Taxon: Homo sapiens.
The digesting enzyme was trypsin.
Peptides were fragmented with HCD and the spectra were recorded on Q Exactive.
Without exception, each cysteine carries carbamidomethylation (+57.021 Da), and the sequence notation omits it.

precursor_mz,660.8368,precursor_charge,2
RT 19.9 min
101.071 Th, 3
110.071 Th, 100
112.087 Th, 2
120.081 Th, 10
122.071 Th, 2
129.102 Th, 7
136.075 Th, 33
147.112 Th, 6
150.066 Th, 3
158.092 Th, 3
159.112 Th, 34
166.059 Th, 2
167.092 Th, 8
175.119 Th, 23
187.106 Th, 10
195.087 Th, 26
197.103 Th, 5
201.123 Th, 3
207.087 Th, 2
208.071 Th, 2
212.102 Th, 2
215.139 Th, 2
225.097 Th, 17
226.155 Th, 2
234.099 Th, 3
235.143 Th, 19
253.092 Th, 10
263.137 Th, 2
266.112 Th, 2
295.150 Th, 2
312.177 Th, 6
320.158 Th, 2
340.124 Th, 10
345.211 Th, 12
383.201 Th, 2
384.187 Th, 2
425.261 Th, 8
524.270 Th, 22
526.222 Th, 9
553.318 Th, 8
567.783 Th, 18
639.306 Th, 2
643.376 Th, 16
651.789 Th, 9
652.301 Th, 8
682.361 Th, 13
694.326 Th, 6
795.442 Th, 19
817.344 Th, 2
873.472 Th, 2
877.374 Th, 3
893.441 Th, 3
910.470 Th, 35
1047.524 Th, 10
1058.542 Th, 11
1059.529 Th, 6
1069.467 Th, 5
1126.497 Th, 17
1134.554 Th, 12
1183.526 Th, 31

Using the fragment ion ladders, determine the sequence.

The precursor at m/z 660.8368, charge 2+, has a neutral mass of 1319.659 Da.

Start at 19.018 (water plus a proton) and follow the y series from the C-terminus:
y1 175.119: +156.101 = R
y2 312.177: +137.058 = H
y3 425.261: +113.084 = L/I
y4 553.318: +128.057 = Q
y5 682.361: +129.043 = E
y6 795.442: +113.081 = L/I
y7 910.470: +115.028 = D
y8 1047.524: +137.054 = H
y9 1134.554: +87.030 = S
Interval from the last y ion to the full peptide (MH+): 186.11 = a gap that may be S + V (this step gives no order)

b ladder, read from the N-terminal end, beginning with a proton (1.007):
b(n) 187.106: +186.099 = a gap that may be W, or S + V (this step gives no order)
b(n) 526.222: +339.116 = an unread stretch
b(n) 639.306: +113.084 = L/I

Sequence with mass gaps: [186.099]SHDLEQLHR. Mass does not tell L from I, so L stands for either.

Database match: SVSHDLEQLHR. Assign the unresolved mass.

The gap of 186.099 is SV, calculated 186.100.
Whole peptide: calculated 1319.658 Da, measured 1319.659.

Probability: 99%
Fragment assignments: imm. Q at 101.071, imm. H at 110.071, imm. R-NH3 at 112.087, y1-NH3 at 158.092, a2 at 159.112, y1 at 175.119, b2 at 187.106, internal-SH-CO at 197.103, internal-SH-H2O at 207.087, internal-SH at 225.097, internal-HD at 253.092, y2-NH3 at 295.150, y2 at 312.177, b6 2+ at 320.158, internal-SHD at 340.124, y3 at 425.261, y8 2+ at 524.270, b5 at 526.222, y4 at 553.318, y9 2+ at 567.783, b6 at 639.306, y5 at 682.361, y6 at 795.442, y7-NH3 at 893.441, y7 at 910.470, y8 at 1047.524, y9 at 1134.554